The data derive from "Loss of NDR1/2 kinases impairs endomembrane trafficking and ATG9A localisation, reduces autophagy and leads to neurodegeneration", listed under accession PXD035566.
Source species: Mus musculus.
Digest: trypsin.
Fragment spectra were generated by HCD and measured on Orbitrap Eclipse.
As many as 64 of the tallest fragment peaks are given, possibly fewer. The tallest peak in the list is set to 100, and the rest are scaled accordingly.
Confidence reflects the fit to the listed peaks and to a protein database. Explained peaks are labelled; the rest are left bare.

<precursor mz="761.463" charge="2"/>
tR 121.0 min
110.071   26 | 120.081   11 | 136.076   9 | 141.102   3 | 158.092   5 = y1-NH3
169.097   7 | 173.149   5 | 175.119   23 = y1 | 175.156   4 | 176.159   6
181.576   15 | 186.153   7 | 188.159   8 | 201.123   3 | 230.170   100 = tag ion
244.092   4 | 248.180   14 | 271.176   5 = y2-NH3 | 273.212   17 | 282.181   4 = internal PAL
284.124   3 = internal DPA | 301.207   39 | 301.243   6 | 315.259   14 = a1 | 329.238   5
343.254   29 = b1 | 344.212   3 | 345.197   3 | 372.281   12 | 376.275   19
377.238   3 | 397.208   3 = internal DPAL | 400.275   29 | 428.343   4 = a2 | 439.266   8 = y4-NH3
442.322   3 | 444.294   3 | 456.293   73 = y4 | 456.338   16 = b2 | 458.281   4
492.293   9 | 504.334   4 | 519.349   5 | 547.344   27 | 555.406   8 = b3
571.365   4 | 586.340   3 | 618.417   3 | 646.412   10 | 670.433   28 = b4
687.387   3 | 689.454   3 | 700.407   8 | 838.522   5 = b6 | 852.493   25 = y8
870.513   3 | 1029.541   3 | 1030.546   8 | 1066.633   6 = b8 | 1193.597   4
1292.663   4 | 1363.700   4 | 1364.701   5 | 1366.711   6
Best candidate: [TMT6plex]-LIVDPALDPALR, 99%
Modifications: a TMT 6/10/11-plex tag on the N-terminus | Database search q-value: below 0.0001 | Source protein: Histone-lysine N-methyltransferase SETD1A (Setd1a, E9PYH6) | Protein positions: 22-33 | Observed mass: 1520.911 Da